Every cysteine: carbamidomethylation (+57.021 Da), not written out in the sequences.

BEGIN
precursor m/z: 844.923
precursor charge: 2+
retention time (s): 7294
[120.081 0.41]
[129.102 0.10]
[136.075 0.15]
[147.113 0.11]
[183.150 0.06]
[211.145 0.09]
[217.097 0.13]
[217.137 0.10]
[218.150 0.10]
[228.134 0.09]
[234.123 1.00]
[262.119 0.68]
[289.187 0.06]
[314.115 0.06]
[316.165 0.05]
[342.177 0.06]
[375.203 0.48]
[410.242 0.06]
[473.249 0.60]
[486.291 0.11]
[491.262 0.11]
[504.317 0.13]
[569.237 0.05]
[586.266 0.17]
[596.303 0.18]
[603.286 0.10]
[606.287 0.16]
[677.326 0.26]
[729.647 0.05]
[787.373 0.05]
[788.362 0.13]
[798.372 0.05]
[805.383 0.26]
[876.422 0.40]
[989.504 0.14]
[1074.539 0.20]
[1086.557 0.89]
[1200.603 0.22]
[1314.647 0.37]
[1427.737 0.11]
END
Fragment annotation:
147.113  y1+ +K
218.150  y2+ +A
289.187  y3+ +A
491.262  y4+ +W(ox)
606.287  y5+ +D
677.326  y6+ +A
805.383  y7+ +Q
876.422  y8+ +A
989.504  y9+ +L
1086.557  y10+ +P
1200.603  y11+ +N
1314.647  y12+ +N
1427.737  y13+ +I
262.119  b2+ +NF
375.203  b3+ +I
603.286  b5+ +NN
129.102  y1-H2O+
473.249  y4-H2O+
787.373  y7-H2O+
788.362  y7-NH3+
586.266  b5-NH3+
234.123  a2+
183.150  internal PL-CO
211.145  internal PL
228.134  internal IN
342.177  internal INN
410.242  internal PLAQ
596.303  internal PLAQAD
120.081  imm F
Likeliest peptide: NFINNPLAQADW(ox)AAK - fairly confident, 90%
Modifications: oxidation on W12
Elemental formula: C76H113N21O23
Matched intensity: 87%
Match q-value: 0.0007
Order not fixed by the main ion series: N1-F2

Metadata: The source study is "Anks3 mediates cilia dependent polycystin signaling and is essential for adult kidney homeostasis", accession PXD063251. The sample was prepared from Mus musculus. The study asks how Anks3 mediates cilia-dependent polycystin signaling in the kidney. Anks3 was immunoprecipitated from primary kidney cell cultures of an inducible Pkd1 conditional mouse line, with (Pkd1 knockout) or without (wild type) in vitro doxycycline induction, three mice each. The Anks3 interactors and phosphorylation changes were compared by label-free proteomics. Recorded for this sample: strain: Pkd1 flox/flox; Pax8rtTA; TetOCre; material: primary kidney cell culture; extract: anti-Anks3 immunoprecipitate, 75 kDa gel band. Protease for the digest: trypsin. Spectrometer: Q Exactive Plus.